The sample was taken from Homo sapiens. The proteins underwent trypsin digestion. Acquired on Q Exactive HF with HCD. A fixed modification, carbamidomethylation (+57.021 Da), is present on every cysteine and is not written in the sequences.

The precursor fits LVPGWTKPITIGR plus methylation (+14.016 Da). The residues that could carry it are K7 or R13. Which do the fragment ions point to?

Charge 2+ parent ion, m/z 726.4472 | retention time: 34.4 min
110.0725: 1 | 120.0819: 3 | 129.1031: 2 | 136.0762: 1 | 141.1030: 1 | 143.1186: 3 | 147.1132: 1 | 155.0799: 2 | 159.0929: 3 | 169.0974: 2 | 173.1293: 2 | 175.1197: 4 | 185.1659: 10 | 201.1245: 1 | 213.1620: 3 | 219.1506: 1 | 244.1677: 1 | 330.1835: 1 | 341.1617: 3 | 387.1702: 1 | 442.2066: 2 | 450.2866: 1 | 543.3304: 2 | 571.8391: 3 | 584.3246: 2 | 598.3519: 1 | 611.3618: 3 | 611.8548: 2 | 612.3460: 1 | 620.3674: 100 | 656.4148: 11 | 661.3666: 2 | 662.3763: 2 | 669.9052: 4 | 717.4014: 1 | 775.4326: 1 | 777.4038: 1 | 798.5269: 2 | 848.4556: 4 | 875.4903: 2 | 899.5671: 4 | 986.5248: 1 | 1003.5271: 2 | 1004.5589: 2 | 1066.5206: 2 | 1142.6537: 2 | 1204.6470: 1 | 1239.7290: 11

The ions y1 at 175.1197 and y6 at 656.4148 fit K7 and not R13. site: K7 | peptide: LVPGWTK(me)PITIGR.

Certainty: 0.90
Explained peaks: 159.0929 is W immonium | 175.1197 is y1 | 185.1659 is a2 | 213.1620 is b2 | 244.1677 is internal TK(me) | 341.1617 is internal PGW | 450.2866 is y8++ | 543.3304 is y9++ | 571.8391 is y10++ | 584.3246 is internal PGWTK(me) | 611.3618 is y11-H2O++ | 611.8548 is y11-NH3++ | 620.3674 is y11++ | 656.4148 is y6 | 669.9052 is y12++ | 798.5269 is y7 | 899.5671 is y8 | 1142.6537 is y10 | 1239.7290 is y11